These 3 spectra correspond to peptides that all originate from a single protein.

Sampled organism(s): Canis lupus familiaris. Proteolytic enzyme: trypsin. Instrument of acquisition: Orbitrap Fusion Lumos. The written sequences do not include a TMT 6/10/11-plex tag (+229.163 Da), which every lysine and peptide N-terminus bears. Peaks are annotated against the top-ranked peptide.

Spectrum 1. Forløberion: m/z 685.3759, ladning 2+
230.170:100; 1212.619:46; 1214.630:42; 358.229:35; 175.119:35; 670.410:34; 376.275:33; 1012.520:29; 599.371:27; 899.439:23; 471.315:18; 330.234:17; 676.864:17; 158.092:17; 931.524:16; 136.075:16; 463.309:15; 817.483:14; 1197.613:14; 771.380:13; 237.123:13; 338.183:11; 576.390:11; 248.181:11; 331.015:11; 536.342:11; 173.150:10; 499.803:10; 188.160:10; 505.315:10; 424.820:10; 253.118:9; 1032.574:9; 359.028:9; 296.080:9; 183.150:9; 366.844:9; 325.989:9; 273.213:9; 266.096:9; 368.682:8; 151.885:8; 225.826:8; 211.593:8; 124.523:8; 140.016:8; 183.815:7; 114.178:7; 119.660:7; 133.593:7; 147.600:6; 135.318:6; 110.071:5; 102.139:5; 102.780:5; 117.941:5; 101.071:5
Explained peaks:
- y1 +R, 175.12
- y2 +Y, 338.18
- y6, 771.38
- y7 +Q, 899.44
- y8 +L, 1012.52
- b1 +Q, 358.23
- b2 +L, 471.32
- b3 +Q, 599.37
- b4 +A, 670.41
- b5 +F, 817.48
- b6 +N, 931.52
- b7 +T, 1032.57
- y1-NH3, 158.09
- a1, 330.23
- precursor-NH3++, 676.86
- imm(Q), 101.07
- imm(Y), 136.08
- intact tag, 230.17
Leading candidate: QLQAFNTYR - very high, 99%

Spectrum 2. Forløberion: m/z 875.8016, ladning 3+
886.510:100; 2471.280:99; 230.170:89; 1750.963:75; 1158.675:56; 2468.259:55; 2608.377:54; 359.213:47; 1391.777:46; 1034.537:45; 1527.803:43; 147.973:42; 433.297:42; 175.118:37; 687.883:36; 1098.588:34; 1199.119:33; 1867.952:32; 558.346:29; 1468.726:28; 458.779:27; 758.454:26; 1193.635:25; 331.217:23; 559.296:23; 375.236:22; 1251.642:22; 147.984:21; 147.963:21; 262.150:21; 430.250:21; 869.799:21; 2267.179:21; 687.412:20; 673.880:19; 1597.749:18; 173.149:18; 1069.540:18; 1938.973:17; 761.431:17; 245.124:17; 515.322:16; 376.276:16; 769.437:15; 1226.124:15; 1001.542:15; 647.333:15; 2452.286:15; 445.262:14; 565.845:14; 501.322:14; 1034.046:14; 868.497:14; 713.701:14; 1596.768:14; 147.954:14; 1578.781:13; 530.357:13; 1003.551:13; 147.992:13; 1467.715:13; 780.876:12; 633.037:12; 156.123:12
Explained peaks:
- y1 +R, 175.12
- y2 +S, 262.15
- y3 +L, 375.24
- y6 +QAI, 687.41
- y7 +A, 758.45
- y8 +Q, 886.51
- y9 +D, 1001.54
- y10 +P, 1098.59
- y11 +H[+15.9949], 1251.64
- y13 +SE, 1467.72
- y14 +E, 1596.77
- y16++ +KL, 1034.05
- y18 +AE, 2267.18
- b1 +E, 359.21
- b2 +A, 430.25
- b3 +E, 559.30
- b4++ +K, 458.78
- b5++ +L, 515.32
- b6 +E, 1158.68
- b8++ +SE, 687.88
- b9 +H[+15.9949], 1527.80
- b12 +PDQ, 1867.95
- b13 +A, 1938.97
- b15++ +QA, 1069.54
- b18++ +ILS, 1226.12
- y2-NH3, 245.12
- y8-H2O, 868.50
- a1, 331.22
- precursor-H2O+++, 869.80
- int. AEK, 558.35
- intact tag, 230.17
Leading candidate: EAEKLESEH[+15.9949]PDQAQAILSR - high, 90%

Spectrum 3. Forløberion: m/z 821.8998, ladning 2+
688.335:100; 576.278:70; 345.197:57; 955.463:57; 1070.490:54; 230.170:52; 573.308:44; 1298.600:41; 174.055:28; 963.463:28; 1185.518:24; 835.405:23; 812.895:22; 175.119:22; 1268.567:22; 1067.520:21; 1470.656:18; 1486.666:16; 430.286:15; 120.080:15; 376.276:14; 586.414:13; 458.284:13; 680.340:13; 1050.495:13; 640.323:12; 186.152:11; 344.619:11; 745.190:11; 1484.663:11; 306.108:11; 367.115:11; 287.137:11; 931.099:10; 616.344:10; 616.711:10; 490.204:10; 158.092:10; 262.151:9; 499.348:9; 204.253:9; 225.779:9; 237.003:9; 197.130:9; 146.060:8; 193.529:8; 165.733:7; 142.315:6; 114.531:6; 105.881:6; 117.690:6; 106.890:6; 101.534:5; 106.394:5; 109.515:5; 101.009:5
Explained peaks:
- y1 +R, 175.12
- y2 +S, 262.15
- y5 +SW[+31.9898]L, 680.34
- y7 +FQ, 955.46
- y8 +D, 1070.49
- y9 +D, 1185.52
- y10 +L, 1298.60
- b1 +D, 345.20
- b2 +L, 458.28
- b3 +D, 573.31
- b4 +D, 688.34
- b5 +F, 835.41
- b6 +Q, 963.46
- b7 +S, 1050.50
- b8 +W[+31.9898], 1268.57
- y1-NH3, 158.09
- y4-NH3, 576.28
- a2, 430.29
- precursor-H2O++, 812.90
- int. SW[+31.9898], 306.11
- imm(F), 120.08
- intact tag, 230.17
Leading candidate: DLDDFQSW[+31.9898]LSR - high, 90%

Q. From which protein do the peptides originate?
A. Spectrin beta chain (SPTBN1, A0A8C0T149).